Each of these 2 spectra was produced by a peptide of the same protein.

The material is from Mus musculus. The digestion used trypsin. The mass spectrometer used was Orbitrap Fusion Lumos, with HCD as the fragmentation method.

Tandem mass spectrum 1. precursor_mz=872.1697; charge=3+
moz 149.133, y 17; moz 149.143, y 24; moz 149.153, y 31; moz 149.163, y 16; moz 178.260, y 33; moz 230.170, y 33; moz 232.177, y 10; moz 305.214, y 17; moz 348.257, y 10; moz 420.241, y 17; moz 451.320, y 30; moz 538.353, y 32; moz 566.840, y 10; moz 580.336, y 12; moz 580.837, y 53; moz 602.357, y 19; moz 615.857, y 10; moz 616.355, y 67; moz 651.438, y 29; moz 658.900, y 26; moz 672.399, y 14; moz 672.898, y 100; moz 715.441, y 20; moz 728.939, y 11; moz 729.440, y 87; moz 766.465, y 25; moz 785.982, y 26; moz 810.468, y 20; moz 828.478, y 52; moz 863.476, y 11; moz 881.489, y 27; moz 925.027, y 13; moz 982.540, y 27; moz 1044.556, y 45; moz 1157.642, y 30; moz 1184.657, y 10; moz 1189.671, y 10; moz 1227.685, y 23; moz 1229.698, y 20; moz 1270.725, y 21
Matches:
1. (+304.21)-DNGK(+304.21)HALIIYDDLSK(+304.21) (prob. 0.90)
Fragment ions:
451.320 → y1
538.353 → y2
651.438 → y3
766.465 → y4
881.489 → y5
1044.556 → y6
1157.642 → y7
1270.725 → y8
420.241 → b1
580.837 → b5(2+)
616.355 → b6(2+)
672.898 → b7(2+)
729.440 → b8(2+)
785.982 → b9(2+)
925.027 → b11(2+)
982.540 → b12(2+)
863.476 → y5-18
305.214 → whole tag

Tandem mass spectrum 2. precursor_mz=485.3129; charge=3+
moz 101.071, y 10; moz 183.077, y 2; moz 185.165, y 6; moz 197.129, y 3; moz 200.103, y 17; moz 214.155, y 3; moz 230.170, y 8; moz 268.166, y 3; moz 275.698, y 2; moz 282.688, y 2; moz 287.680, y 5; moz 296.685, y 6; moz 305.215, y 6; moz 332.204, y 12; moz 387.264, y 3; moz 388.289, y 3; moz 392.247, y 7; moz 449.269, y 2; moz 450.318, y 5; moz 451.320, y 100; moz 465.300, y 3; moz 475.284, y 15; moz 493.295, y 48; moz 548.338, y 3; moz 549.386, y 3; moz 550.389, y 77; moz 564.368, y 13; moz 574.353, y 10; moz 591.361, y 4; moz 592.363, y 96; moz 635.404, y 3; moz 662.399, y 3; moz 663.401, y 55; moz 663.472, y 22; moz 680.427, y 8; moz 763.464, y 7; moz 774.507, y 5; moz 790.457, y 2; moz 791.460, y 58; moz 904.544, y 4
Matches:
1. (+304.21)-STVAQLVK(+304.21) (prob. 0.99)
Fragment ions:
451.320 → y1
550.389 → y2
275.698 → y2(2+)
663.472 → y3
392.247 → b1
493.295 → b2
592.363 → b3
663.401 → b4
791.460 → b5
904.544 → b6
774.507 → y4-17
475.284 → b2-18
574.353 → b3-18
465.300 → a2
564.368 → a3
635.404 → a4
763.464 → a5
200.103 → internal-AQ
101.071 → imm(Q)
305.215 → whole tag

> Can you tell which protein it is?
ATP synthase F(1) complex subunit alpha, mitochondrial (Atp5f1a, Q03265).

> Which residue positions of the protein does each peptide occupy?
STVAQLVK (254-261), DNGKHALIIYDDLSK (302-316).

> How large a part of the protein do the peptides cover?
4% of the protein: 23 of 553 residues.